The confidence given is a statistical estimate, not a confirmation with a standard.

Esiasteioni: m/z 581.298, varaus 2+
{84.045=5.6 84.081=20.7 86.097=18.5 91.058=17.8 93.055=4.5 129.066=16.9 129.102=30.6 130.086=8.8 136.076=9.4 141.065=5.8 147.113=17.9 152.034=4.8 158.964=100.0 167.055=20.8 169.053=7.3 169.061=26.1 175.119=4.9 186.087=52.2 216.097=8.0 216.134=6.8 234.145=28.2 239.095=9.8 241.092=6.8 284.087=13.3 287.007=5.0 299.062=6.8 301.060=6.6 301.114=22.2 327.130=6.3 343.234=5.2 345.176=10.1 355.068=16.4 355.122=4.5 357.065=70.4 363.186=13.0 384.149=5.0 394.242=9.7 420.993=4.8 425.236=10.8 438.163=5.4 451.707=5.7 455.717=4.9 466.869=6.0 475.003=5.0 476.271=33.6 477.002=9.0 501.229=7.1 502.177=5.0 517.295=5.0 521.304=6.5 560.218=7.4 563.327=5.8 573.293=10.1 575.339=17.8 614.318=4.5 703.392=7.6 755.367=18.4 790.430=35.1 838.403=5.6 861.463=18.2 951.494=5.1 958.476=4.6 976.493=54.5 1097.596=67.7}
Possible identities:
1. GQDASQVIESK: very likely, 90%
Formula: C47H80N14O20 | Calculated monoisotopic mass: 1160.5673 Da | Backbone bonds with an ion: 9 of 10 | From protein: Signal recognition particle receptor FtsY (ftsY, A0A060HW94) | Protein's organism: Nitrososphaera viennensis | Neutral mass: 1160.581 Da
Identified fragments: 84.05 imm. E-18; 84.08 imm. K-17; 86.10 imm. L/I; 129.10 y1-18; 130.09 y1-17; 147.11 y1; 169.06 b2-17; 186.09 b2; 216.13 y2-18; 234.15 y2; 284.09 b3-17; 301.11 b3; 345.18 y3-18; 355.12 b4-17; 363.19 y3; 476.27 y4; 575.34 y5; 703.39 y6; 790.43 y7; 861.46 y8; 958.48 y9-18; 976.49 y9

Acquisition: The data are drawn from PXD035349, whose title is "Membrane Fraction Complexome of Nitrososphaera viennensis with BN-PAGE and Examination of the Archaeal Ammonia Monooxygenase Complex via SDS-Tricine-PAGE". Sample: Nitrososphaera viennensis EN76. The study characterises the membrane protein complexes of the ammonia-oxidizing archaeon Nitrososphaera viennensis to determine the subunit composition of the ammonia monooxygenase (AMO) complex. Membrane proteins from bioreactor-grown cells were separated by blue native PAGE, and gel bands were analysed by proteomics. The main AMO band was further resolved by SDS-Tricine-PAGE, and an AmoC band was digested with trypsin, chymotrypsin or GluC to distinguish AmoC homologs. Experimental condition: strain: EN76; material: membrane fraction; medium: freshwater medium with ammonium chloride and pyruvate; setting: continuous bioreactor culture; extract: n-dodecyl-beta-D-maltoside solubilised membrane proteins, gel bands. Protease: trypsin. Instrument of acquisition: Q Exactive HF. Peaks come from MaxQuant's processed lists, in which most multiply charged fragments are given as 1+.